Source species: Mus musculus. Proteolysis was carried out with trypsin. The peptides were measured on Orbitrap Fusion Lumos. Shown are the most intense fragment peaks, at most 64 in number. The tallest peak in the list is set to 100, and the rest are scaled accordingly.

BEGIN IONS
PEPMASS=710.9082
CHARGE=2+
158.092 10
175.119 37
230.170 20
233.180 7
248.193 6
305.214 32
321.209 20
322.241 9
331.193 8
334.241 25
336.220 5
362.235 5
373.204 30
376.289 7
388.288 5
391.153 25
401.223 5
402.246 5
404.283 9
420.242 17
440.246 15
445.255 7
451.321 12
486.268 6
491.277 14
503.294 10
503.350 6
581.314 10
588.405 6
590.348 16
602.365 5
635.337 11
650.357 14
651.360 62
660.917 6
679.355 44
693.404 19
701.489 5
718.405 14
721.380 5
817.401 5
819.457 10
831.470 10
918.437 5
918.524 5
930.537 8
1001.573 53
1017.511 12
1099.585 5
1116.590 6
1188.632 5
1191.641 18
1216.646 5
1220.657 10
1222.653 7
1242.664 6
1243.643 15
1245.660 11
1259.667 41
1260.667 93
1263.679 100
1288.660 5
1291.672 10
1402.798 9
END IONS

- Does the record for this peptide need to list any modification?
  Yes, it is modified: a TMTpro tag on the N-terminus.

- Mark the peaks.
  158.092 is y1-NH3, 175.119 is y1, 305.214 is cleaved tag, 402.246 is y4, 420.242 is b1, 486.268 is y5-NH3, 491.277 is b2, 503.294 is y5, 590.348 is b3, 602.365 is y6, 718.405 is b4, 819.457 is b5, 831.470 is y8, 918.524 is b6, 930.537 is y9, 1001.573 is y10, 1116.590 is b9-NH3

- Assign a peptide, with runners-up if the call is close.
  [+304.2071]-DAVQTVTGGLR, confident

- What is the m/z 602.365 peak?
  m/z 602.365, ion y6, the last 6 residues (VTGGLR), charge 1+.

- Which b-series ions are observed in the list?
  b1, b2, b3, b4, b5 and b6.